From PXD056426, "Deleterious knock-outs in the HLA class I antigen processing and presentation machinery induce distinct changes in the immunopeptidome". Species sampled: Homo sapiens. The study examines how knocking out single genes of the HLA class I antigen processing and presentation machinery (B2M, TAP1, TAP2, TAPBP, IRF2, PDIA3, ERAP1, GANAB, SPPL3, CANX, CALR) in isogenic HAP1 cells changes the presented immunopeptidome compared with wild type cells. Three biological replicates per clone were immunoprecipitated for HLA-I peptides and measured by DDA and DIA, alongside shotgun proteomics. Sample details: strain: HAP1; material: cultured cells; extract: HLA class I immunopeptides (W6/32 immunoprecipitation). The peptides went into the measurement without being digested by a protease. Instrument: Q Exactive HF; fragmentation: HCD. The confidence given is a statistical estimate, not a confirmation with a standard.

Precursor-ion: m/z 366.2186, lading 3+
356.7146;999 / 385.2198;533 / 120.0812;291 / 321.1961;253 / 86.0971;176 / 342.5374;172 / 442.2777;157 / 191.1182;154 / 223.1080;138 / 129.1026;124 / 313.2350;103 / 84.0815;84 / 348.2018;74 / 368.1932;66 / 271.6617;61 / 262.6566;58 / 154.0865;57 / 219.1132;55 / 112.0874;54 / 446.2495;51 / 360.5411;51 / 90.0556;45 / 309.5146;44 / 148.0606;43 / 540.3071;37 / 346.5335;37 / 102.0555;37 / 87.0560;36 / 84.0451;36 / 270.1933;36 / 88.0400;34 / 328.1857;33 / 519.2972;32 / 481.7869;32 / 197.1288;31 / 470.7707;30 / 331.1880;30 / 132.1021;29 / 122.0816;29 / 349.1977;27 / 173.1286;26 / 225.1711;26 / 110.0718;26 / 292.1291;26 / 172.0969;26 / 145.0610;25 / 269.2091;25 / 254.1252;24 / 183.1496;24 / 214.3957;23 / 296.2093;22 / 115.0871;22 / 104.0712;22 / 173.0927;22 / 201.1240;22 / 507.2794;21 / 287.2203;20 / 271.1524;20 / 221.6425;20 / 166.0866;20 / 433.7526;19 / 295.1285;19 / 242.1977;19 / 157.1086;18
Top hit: RLDNRPRVA
Assignment confidence: 98%
Bonds covered: 5 of 8
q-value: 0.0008
Protein: Protein downstream neighbor of Son (DONSON, Q9NYP3)
Residues: 82-90
Observed mass: 1095.634 Da
Residues whose order the peaks leave open: N4-R5, P6-V8
Marked peaks:
  356.7146 y6²⁺
  385.2198 b3
  86.0971 imm(L/I)
  442.2777 y4
  348.2018 y6-NH3²⁺
  368.1932 b3-NH3
  112.0874 imm(R-NH3)
  446.2495 b7-NH3²⁺
  360.5411 precursor-NH3³⁺
  90.0556 y1
  87.0560 imm(N)
  270.1933 b2
  88.0400 imm(D)
  328.1857 b5²⁺
  470.7707 y8²⁺
  271.1524 internal NR
  221.6425 y4²⁺
  242.1977 a2